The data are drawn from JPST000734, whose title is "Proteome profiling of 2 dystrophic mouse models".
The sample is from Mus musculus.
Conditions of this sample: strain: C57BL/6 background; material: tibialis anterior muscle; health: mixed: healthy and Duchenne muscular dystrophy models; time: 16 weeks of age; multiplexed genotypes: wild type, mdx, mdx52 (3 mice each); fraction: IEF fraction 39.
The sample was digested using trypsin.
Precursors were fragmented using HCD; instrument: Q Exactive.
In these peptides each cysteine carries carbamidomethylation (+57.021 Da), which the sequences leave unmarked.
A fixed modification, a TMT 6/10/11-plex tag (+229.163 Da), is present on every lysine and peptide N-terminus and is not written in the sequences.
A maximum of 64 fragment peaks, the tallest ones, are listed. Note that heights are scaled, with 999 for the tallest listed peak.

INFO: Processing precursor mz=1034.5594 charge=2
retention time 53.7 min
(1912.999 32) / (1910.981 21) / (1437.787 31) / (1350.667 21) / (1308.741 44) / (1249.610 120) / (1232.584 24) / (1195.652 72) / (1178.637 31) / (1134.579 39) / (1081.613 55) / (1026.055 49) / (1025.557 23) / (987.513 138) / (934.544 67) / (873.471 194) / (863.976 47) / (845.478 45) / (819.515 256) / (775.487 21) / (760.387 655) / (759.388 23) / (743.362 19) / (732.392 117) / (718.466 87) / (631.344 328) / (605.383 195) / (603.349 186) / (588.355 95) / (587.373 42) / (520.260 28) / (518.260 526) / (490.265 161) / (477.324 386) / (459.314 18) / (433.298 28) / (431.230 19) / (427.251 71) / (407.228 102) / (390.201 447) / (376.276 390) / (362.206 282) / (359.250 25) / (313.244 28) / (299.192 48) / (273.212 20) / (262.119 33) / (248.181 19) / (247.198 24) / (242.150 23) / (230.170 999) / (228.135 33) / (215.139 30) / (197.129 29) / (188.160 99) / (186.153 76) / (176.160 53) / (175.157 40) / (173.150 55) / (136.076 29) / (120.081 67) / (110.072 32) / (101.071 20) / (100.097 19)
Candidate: CQLEINFN[Deamidated]TLQTK
Confidence: near certain
Formula: C85[13C]8H152N20[15N]2O28S | Calculated monoisotopic mass: 2067.1076 Da | Error: -1.6 ppm | Share of listed intensity explained: 87% | Cleavages seen: 12 of 12 | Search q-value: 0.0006
Peaks accounted for: 376.276 (y1); 477.324 (y2); 605.383 (y3); 718.466 (y4); 819.515 (y5); 934.544 (y6); 1081.613 (y7); 1195.652 (y8); 1308.741 (y9); 1437.787 (y10); 390.201 (b1); 518.260 (b2); 631.344 (b3); 760.387 (b4); 873.471 (b5); 987.513 (b6); 1134.579 (b7); 1249.610 (b8); 1350.667 (b9); 359.250 (y1-NH3); 459.314 (y2-H2O); 587.373 (y3-H2O); 588.355 (y3-NH3); 1178.637 (y8-NH3); 743.362 (b4-NH3); 1232.584 (b8-NH3); 362.206 (a1); 490.265 (a2); 603.349 (a3); 732.392 (a4); 845.478 (a5); 1025.557 (precursor-H2O(2+)); 1026.055 (precursor-NH3(2+)); 197.129 (TL-H2O internal); 215.139 (TL internal); 228.135 (IN internal); 242.150 (QL internal); 262.119 (NF internal); 101.071 (imm. Q); 120.081 (imm. F); 230.170 (tag ion)